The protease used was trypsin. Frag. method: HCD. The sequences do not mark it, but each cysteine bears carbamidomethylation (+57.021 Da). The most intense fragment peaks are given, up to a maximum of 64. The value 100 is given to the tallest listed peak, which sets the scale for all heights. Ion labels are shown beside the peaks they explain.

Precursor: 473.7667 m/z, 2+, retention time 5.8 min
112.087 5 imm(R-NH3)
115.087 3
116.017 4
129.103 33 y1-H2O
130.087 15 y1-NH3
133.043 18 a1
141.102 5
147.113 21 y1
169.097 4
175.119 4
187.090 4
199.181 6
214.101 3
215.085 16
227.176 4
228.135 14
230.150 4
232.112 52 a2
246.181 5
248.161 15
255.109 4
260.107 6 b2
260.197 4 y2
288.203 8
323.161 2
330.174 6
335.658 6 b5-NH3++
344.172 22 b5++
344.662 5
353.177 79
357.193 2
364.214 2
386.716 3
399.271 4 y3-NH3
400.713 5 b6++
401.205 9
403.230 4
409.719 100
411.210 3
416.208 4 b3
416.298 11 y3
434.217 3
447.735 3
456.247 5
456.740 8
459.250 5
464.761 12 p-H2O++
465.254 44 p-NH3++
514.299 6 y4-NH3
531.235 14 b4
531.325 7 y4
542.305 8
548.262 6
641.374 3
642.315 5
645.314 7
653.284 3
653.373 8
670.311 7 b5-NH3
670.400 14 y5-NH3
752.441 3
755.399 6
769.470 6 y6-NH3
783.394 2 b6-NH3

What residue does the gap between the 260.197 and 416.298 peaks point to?
gap=156.101; residue=arginine (R); residue mass=156.101

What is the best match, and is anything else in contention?
CVRDRIK (99%)

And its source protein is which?
Large ribosomal subunit protein eL34 (Rpl34, Q9D1R9), residues 86 to 92.

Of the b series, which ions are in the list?
b2, b3, b4, b5 and b6.

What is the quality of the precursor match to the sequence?
Calculated m/z: 473.7662; error: +1.1 ppm.

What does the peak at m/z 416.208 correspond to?
Peak m/z 416.208 -> b3: the first 3 residues (CVR), charge 1+.